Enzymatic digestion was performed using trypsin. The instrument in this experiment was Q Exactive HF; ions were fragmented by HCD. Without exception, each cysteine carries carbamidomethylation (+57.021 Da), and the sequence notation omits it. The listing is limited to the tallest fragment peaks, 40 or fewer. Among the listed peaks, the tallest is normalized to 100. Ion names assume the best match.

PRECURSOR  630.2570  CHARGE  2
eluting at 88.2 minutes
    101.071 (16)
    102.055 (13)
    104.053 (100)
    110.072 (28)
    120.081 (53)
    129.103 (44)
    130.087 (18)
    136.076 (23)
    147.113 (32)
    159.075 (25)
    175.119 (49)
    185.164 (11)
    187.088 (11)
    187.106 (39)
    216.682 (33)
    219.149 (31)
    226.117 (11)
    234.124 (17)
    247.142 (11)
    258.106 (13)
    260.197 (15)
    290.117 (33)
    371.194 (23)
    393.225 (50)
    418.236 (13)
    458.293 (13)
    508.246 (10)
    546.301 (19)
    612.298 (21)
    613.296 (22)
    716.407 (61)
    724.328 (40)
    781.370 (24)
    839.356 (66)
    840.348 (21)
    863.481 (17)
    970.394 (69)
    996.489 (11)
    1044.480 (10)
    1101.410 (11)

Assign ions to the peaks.
393.23 is y3 +FRA, 724.33 is y6 +TDD, 839.36 is y7 +D, 970.39 is y8 +M, 159.08 is b2 +TG, 290.12 is b3 +M, 104.05 is Imm-M, 120.08 is Imm-F

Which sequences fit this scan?
TGMMDTDDFRA (confidence 99%)

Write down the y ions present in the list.
y3, y6, y7 and y8.

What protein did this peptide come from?
Isoform 2 of Alpha-actinin-1 (ACTN1, P12814-2), residues 763 to 773 (not unique: other genes encoding it, 2).

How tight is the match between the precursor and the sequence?
The computed m/z is 630.2552; the error is therefore +2.9 ppm.

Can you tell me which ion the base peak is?
Peak at m/z 104.053, assigned Imm-M: the immonium ion of methionine.